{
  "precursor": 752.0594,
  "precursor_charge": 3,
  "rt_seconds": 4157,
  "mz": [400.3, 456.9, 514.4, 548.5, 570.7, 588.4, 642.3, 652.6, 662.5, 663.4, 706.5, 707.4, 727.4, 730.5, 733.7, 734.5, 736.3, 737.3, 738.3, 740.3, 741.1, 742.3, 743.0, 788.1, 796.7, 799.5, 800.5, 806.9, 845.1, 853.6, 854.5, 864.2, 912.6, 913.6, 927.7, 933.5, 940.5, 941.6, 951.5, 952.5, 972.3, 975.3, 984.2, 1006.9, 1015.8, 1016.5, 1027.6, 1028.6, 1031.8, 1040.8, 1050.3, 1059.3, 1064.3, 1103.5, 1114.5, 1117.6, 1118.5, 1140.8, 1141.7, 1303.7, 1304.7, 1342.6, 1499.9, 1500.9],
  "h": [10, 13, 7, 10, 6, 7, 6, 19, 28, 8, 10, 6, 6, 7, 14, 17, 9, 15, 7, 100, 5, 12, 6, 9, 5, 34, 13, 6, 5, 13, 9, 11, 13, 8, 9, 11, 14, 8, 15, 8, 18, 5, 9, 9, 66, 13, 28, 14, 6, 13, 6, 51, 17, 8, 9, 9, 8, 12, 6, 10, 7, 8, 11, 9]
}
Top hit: HSSSENLPVYLDLHNFILR [very strong, 99%]
Modifications: none | Backbone bonds with an ion: 16 of 18 | Precursor neutral mass: 2253.156 Da
Assignments: 548.5 -> y4, 662.5 -> y5, 799.5 -> y6, 400.3 -> y6^2, 912.6 -> y7, 456.9 -> y7^2, 1027.6 -> y8, 514.4 -> y8^2, 1140.8 -> y9, 1303.7 -> y10, 652.6 -> y10^2, 1499.9 -> y12, 806.9 -> y13^2, 864.2 -> y14^2, 972.3 -> y16^2, 1015.8 -> y17^2, 1059.3 -> y18^2, 706.5 -> y18^3, 642.3 -> b6, 951.5 -> b9, 1114.5 -> b10, 1342.6 -> b12, 927.7 -> b16^2, 984.2 -> b17^2, 1040.8 -> b18^2, 1050.3 -> y18-18^2, 737.3 -> b7-18, 933.5 -> b9-18, 788.1 -> b14-18^2, 845.1 -> b15-18^2, 975.3 -> b17-18^2, 727.4 -> a7, 663.4 -> y5 isotope, 800.5 -> y6 isotope, 913.6 -> y7 isotope, 952.5 -> b9 isotope, 1028.6 -> y8 isotope, 1141.7 -> y9 isotope, 1304.7 -> y10 isotope, 1500.9 -> y12 isotope

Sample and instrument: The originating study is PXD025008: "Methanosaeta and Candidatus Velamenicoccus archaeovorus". Recorded for this sample: run type: fraction series; organism: Methanosaeta and Candidatus Velamenicoccus archaeovorus (enrichment culture); material: cells; medium: methanogenic medium with limonene as carbon source; extract: 10 000 S pellet (10kS cells); fraction: gel slice 04. Cleaved with trypsin. Data were collected with CID fragmentation on LTQ Orbitrap Velos. MS2 resolution: low (0.5 m/z tolerance).